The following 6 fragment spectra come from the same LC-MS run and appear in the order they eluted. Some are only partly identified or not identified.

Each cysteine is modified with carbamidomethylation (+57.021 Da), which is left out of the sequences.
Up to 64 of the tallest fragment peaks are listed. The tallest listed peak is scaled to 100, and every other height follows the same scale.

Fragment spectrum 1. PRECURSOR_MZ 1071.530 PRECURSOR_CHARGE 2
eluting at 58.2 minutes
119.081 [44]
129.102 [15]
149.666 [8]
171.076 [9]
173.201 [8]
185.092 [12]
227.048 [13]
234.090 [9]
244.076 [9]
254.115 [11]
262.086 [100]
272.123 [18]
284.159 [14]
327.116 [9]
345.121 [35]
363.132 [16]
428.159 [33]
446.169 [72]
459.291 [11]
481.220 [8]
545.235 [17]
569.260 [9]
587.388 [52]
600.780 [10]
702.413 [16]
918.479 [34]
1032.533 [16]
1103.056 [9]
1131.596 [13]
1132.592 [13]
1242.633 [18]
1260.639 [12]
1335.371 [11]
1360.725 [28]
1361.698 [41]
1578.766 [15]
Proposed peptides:
1) TCTTVAFTQVNSEDKGALAK via the M+1 peak (favoured, 75%)
2) TCTTVAFTQ[Deamidated]VNSEDKGALAK (outside chance, 10%)
Source protein: Large ribosomal subunit protein eL8 (RPL7A, P62424)
Position in protein: 198-217
Measured neutral mass: 2141.045 Da (M+1 peak)
Interpreted peaks, assuming the first:
129.10 y1-H2O+
234.09 a2+
244.08 b2-H2O+
262.09 b2+
345.12 b3-H2O+
363.13 b3+
446.17 b4-H2O+
459.29 y5+
545.24 b5-H2O+
587.39 y6+
702.41 y7+
918.48 y9+
1032.53 y10+
1131.60 y11+
1132.59 y11+ isotope
1242.63 y12-NH3+
1360.73 y13+

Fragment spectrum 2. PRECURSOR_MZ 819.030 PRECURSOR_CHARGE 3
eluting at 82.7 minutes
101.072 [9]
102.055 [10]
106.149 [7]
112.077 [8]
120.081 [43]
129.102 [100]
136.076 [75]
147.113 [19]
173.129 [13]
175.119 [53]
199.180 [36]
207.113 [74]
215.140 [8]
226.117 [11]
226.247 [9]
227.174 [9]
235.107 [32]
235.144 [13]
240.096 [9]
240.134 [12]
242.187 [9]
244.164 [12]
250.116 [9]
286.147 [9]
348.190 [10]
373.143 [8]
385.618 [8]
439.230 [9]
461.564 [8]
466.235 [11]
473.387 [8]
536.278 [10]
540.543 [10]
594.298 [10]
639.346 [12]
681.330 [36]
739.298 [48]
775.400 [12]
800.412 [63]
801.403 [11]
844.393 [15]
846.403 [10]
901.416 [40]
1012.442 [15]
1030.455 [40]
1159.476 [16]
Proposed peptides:
1) SFIKWCNSGSQEEGYSQYQR via the M+1 peak (favoured, 75%)
2) SFIKWCN[Deamidated]SGSQEEGYSQYQR (outside chance, 10%)
3) SFIKWCNSGSQ[Deamidated]EEGYSQYQR (outside chance, 5%)
Source protein: THO complex subunit 7 (THOC7, Q6I9Y2)
Position in protein: 33-52
Measured neutral mass: 2454.068 Da (M+1 peak)
Interpreted peaks, assuming the first:
101.07 imm. Q
102.06 imm. E
120.08 imm. F
136.08 imm. Y
175.12 y1+
207.11 a2+
235.11 b2+
242.19 int IK
286.15 y2-NH3+
348.19 b3+
466.24 y3+
594.30 y4+
681.33 y5+
844.39 y6+
901.42 y7+
1012.44 y8-H2O+
1030.46 y8+

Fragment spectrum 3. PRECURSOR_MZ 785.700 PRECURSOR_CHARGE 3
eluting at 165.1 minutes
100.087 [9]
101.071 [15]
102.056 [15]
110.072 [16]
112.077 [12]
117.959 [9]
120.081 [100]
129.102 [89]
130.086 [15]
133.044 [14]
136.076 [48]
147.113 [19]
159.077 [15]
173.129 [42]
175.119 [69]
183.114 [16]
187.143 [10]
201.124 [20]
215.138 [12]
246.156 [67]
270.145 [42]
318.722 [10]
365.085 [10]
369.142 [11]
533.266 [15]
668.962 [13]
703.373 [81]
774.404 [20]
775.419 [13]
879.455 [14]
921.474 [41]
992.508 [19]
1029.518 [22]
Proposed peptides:
1) [Carbamyl]-KICALDDNVCMAFAGLTADAR (probable, 90%)
Cleavages seen: 7 of 20
Source protein: Proteasome subunit alpha type-7 (PSMA7, O14818)
Position in protein: 61-81
Measured neutral mass: 2354.078 Da
Order not fixed by the main ion series: K1-M11, G15-L16, T17-D19
Interpreted peaks:
120.08 imm. F
133.04 imm. C(cam)
175.12 y1+
187.14 int LT-CO
215.14 int LT
246.16 y2+
533.27 y5+
703.37 y7+
774.40 y8+
921.47 y9+
992.51 y10+

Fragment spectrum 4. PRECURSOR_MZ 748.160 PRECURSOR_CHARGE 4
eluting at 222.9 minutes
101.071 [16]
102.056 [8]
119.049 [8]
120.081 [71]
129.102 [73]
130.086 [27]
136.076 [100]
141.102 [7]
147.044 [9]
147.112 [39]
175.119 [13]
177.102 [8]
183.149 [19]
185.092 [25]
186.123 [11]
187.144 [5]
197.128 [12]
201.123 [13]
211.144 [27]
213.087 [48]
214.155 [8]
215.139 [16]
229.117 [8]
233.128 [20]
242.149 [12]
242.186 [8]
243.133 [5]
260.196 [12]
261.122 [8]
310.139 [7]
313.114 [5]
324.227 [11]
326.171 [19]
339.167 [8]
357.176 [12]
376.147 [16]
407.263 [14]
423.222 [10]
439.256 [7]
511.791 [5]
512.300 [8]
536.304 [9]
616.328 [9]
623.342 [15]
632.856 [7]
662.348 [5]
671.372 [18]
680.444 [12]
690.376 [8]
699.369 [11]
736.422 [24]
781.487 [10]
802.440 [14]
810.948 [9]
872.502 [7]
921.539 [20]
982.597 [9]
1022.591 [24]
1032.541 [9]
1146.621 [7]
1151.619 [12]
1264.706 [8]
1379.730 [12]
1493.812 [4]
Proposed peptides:
1) YPDPLIKVNDTIQIDLETGKITDFIK (secure, 99%)
Cleavages seen: 15 of 25
Source protein: Small ribosomal subunit protein eS4, X isoform (RPS4X, P62701)
Position in protein: 149-174
Measured neutral mass: 2988.611 Da
Order not fixed by the main ion series: Y1-P2, P4-I6, K7-V8, N9-I12, Q13-I14, G19-K20, T22-D23
Interpreted peaks:
101.07 imm. Q
102.06 imm. E
120.08 imm. F
129.10 y1-H2O+
130.09 y1-NH3+
136.08 imm. Y
147.11 y1+
183.15 int PL-CO
185.09 int PD-CO
186.12 int GK
187.14 int TI-CO
197.13 int TI-H2O
201.12 int ID-CO
211.14 int PL
213.09 int PD
214.16 int IQ-CO
215.14 int TI
229.12 int ID
233.13 a2+
242.15 int IQ
242.19 y2-H2O+
243.13 int LE
260.20 y2+
261.12 b2+
310.14 int PDP
324.23 int PLI
326.17 int DPL
357.18 int QID
376.15 b3+
407.26 y3+
423.22 int PDPL
439.26 int DPLI
511.79 y9++
536.30 int PDPLI
623.34 y5+
632.86 y11++
671.37 a6+
690.38 y12++
699.37 b6+
736.42 y6+
802.44 y14-NH3++
810.95 y14++
921.54 y8+
1022.59 y9+
1032.54 y18++
1151.62 y10+
1264.71 y11+
1379.73 y12+

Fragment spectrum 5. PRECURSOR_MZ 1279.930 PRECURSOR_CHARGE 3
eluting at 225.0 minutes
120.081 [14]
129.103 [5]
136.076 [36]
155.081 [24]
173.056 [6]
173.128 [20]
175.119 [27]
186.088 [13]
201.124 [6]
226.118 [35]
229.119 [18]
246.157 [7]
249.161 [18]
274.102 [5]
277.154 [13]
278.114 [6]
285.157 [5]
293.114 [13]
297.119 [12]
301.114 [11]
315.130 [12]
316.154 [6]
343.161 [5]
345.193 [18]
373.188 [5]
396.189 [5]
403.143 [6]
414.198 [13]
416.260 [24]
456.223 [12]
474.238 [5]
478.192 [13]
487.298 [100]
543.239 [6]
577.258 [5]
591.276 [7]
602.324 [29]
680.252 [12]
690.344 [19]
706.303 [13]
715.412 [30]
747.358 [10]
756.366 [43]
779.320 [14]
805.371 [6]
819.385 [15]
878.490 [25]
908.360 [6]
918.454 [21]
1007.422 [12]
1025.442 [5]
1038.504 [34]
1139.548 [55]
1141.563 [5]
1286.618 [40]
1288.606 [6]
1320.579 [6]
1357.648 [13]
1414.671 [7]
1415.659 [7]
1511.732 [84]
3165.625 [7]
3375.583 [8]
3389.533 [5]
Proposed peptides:
1) IYEGQVEVTGDEYNVESIDGQPGAFTCYLDAGLAR via the M+1 peak (probable, 85%)
Cleavages seen: 18 of 34
Source protein: Large ribosomal subunit protein uL18 (RPL5, P46777)
Position in protein: 118-152
Measured neutral mass: 3836.768 Da (M+1 peak)
Order not fixed by the main ion series: I1-Y2, E3-Q5, T9-E12, Y13-Q21, C27-Y28, G32-L33
Interpreted peaks:
120.08 imm. F
136.08 imm. Y
155.08 int PG
173.06 int GD
173.13 int VT-CO
175.12 y1+
186.09 int GQ
201.12 int VT
226.12 int QP
229.12 int VE
246.16 y2+
249.16 a2+
274.10 int TGD
277.15 b2+
278.11 int YN
285.16 int GQV
293.11 int YE
297.12 int EGQ-H2O
301.11 int DGQ
315.13 int EGQ
343.16 int NVE
373.19 int PGAF
403.14 int TGDE
414.20 int EGQV
416.26 y4+
478.19 int YEGQ
487.30 y5+
591.28 b5+
602.32 y6+
690.34 b6+
715.41 y7+
747.36 y14-H2O++
756.37 y14++
819.39 b7+
918.45 b8+
1038.50 y9+
1139.55 y10+
1286.62 y11+
1320.58 b12+
1357.65 y12+
1414.67 y13+
1511.73 y14+

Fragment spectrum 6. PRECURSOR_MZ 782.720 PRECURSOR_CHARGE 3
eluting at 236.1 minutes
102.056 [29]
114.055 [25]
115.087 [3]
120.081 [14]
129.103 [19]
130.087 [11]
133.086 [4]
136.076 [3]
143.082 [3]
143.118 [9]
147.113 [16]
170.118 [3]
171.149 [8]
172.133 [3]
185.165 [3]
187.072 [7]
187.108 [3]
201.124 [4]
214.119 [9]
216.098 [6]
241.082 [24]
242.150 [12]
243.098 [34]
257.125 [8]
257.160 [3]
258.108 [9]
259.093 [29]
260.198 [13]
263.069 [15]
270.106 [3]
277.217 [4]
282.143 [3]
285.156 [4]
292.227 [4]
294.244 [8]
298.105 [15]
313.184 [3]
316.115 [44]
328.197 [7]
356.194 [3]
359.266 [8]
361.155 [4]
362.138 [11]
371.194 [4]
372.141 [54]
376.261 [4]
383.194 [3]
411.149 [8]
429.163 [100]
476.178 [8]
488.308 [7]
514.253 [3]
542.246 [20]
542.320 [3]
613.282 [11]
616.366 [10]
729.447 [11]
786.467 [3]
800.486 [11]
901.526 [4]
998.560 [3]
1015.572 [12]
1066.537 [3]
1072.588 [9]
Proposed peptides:
1) MAEEGIAAGGVMDVNTALQEVLK (probable, 90%)
Cleavages seen: 9 of 22
Source protein: Small ribosomal subunit protein eS12 (RPS12, P25398)
Position in protein: 1-23
Measured neutral mass: 2345.138 Da
Order not fixed by the main ion series: M1-V14
Interpreted peaks:
102.06 imm. E
129.10 y1-H2O+
130.09 y1-NH3+
147.11 y1+
260.20 y2+
359.27 y3+
488.31 y4+
616.37 y5+
729.45 y6+
800.49 y7+
901.53 y8+
998.56 y9-NH3+
1015.57 y9+

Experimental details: The analysed material came from Homo sapiens. Systematic proteome study of primary human endothelial cells and fibroblasts activated with interleukin 1-beta, fractionated into secreted, cytoplasmic and nuclear proteins to define cell type-specific inflammatory signatures. This dataset holds the nuclear protein fraction of stimulated endothelial cells (HUVEC). Conditions of this sample: strain: HUVEC (primary human umbilical vein endothelial cells); material: endothelial cells; treatment: interleukin 1-beta; extract: nuclear protein fraction; method: label-free DDA, Q Exactive. Digest: trypsin. Fragmentation used: HCD.